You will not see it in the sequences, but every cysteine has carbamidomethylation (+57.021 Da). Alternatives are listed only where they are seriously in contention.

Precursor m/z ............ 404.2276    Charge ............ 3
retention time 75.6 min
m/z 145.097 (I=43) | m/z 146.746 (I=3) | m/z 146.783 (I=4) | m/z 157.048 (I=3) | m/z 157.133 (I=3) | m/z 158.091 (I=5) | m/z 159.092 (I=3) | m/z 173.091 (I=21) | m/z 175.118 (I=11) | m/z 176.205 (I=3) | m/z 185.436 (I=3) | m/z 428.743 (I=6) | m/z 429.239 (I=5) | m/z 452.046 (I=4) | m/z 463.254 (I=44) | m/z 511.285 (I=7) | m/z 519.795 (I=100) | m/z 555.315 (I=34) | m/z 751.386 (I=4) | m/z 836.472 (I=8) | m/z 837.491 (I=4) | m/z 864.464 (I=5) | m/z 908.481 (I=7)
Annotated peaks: [(145.097, "a2"), (173.091, "b2")]
Candidates: {"TAVPEGSLIGIPG": "50%", "TASEKFMKLR": "5%"}
Another sequence also explains some of the peaks.

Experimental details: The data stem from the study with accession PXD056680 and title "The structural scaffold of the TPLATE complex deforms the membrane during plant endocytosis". Sample from Arabidopsis thaliana. The protease used was trypsin.